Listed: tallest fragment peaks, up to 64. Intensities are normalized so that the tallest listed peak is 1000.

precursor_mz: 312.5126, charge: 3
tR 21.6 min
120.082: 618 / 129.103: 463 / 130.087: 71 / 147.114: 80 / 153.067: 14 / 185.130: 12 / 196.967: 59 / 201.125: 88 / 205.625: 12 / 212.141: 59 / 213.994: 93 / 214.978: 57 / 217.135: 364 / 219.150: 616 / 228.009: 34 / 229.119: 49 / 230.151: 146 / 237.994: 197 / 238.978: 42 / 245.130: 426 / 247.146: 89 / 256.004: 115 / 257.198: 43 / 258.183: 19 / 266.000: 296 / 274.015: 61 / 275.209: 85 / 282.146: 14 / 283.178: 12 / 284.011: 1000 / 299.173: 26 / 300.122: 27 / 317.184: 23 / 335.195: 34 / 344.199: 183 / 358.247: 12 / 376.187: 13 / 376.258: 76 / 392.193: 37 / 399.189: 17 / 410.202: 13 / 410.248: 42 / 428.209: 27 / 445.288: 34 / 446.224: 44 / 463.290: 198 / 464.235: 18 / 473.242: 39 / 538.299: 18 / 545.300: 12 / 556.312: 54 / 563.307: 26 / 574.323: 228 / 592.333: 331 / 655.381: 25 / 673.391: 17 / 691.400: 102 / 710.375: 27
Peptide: PFVESTKK, high
Modifications: none
Calculated monoisotopic mass: 934.5124 Da
Precursor error: +3.8 ppm
Bond coverage: 6 of 7
Organism: Homo sapiens
Precursor neutral mass: 934.516 Da
Assigned peaks:
120.082: 618 = imm F / 129.103: 463 = y1-H2O / 130.087: 71 = y1-NH3 / 147.114: 80 = y1 / 153.067: 14 = unknown / 185.130: 12 = unknown / 196.967: 59 = unknown / 201.125: 88 = int(VE-CO) / 205.625: 12 = unknown / 212.141: 59 = int(TK-H2O) / 213.994: 93 = unknown / 214.978: 57 = unknown / 217.135: 364 = a2 / 219.150: 616 = int(FV-CO) / 228.009: 34 = unknown / 229.119: 49 = int(VE) / 230.151: 146 = int(TK) / 237.994: 197 = unknown / 238.978: 42 = unknown / 245.130: 426 = b2 / 247.146: 89 = int(FV) / 256.004: 115 = unknown / 257.198: 43 = y2-H2O / 258.183: 19 = y2-NH3 / 266.000: 296 = unknown / 274.015: 61 = unknown / 275.209: 85 = y2 / 282.146: 14 = unknown / 283.178: 12 = unknown / 284.011: 1000 = unknown / 299.173: 26 = int(STK-H2O) / 300.122: 27 = unknown / 317.184: 23 = int(STK) / 335.195: 34 = unknown / 344.199: 183 = b3 / 358.247: 12 = y3-H2O / 376.187: 13 = int(FVE) / 376.258: 76 = y3 / 392.193: 37 = unknown / 399.189: 17 = unknown / 410.202: 13 = unknown / 410.248: 42 = unknown / 428.209: 27 = unknown / 445.288: 34 = unknown / 446.224: 44 = int(ESTK) / 463.290: 198 = y4 / 464.235: 18 = unknown / 473.242: 39 = b4 / 538.299: 18 = unknown / 545.300: 12 = unknown / 556.312: 54 = unknown / 563.307: 26 = unknown / 574.323: 228 = y5-H2O / 592.333: 331 = y5 / 655.381: 25 = unknown / 673.391: 17 = y6-H2O / 691.400: 102 = y6 / 710.375: 27 = unknown

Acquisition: The sample was taken from Homo sapiens. Ion dissociation was performed by HCD.